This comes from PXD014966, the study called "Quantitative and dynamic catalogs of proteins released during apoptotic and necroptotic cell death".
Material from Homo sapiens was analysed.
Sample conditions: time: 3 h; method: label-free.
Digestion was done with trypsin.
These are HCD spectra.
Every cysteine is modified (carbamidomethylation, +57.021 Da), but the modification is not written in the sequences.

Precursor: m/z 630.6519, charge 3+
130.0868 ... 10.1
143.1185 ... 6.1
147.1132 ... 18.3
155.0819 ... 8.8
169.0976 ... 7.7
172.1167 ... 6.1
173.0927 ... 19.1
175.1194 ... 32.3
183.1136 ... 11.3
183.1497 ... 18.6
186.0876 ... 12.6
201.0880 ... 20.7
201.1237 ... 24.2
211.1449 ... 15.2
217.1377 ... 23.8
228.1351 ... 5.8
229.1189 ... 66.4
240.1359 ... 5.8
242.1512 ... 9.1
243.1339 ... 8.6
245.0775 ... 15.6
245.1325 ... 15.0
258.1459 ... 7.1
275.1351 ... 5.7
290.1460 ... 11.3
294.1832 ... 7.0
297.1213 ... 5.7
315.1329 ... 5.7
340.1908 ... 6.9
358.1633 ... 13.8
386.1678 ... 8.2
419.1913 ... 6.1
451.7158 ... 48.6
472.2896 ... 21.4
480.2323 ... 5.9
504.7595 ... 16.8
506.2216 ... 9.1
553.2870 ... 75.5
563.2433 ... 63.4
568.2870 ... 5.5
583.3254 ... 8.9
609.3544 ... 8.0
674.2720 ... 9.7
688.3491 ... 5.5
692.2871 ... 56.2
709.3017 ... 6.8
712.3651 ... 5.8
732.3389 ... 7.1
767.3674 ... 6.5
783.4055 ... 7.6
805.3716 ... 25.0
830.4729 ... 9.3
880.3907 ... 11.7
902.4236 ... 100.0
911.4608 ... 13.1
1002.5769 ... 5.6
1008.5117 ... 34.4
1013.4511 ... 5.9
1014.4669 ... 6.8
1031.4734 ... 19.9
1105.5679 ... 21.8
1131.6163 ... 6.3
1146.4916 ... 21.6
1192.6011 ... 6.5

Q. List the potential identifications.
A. AEGQLQASPPGAAEGHLEK
How sure: 0.99

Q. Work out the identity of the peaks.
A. 553.2870 y11++ | 1008.5117 y10 | 1105.5679 y11 | 201.0880 b2 | 173.0927 a2 | 147.1132 y1 | 504.7595 y10++ | 911.4608 y9 | 130.0868 y1-NH3 | 583.3254 y5 | 386.1678 b4 | 783.4055 y7 | 258.1459 y2-H2O | 767.3674 b8-H2O | 1192.6011 y12 | 712.3651 y6 | 315.1329 internal EGQ | 297.1213 internal EGQ-H2O

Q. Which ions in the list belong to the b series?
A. b2 and b4.

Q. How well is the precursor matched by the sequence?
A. Expected m/z 630.6499; deviation +3.2 ppm.